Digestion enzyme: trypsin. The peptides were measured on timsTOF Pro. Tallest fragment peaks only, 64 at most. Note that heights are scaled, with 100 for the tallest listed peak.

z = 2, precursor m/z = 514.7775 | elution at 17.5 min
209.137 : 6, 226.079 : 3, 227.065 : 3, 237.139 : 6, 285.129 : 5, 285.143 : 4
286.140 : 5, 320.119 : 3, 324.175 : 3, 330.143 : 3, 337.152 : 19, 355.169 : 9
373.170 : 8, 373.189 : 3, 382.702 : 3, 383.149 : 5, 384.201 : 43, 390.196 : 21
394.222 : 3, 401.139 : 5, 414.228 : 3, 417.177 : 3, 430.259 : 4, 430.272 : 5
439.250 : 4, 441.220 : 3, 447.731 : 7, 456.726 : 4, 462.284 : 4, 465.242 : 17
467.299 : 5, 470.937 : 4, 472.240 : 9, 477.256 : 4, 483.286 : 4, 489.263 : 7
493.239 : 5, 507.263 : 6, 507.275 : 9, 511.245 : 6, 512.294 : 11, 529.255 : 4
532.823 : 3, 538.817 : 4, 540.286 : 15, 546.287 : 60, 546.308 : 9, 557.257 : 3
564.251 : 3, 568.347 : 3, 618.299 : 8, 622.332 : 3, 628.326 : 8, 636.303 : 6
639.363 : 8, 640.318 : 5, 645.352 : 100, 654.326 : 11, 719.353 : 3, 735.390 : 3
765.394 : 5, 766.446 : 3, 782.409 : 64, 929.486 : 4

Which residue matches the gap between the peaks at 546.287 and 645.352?
The step is 99.065; valine (V) has residue mass 99.068 and matches it.

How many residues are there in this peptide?
Residue count: 9.

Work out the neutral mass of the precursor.
By the relation M = (m/z − 1.00728) × 2, M is 1027.540 Da.

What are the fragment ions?
- y3, 390.196
- y4, 489.263
- y5, 546.287
- y6, 645.352
- y7, 782.409
- y8, 929.486
- y8++, 465.242
- b3, 384.201
- b5, 540.286
- b6, 639.363
- y3-NH3, 373.170
- y4-NH3, 472.240
- y5-NH3, 529.255
- y6-NH3, 628.326
- y7-NH3, 765.394
- y7-H2O++, 382.702
- y8-NH3++, 456.726
- b7-H2O, 735.390
- a5, 512.294
- int FHVG, 441.220

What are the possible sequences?
VFHVGVNEK
How sure: very high

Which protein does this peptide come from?
Complement C4B (Chido/Rodgers blood group) (c4b, A0A8D0CMF4, Sander lucioperca), residues 32 to 40.

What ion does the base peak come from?
Ion: y6. m/z: 645.352. Corresponds to the last 6 residues (VGVNEK), charge 1+.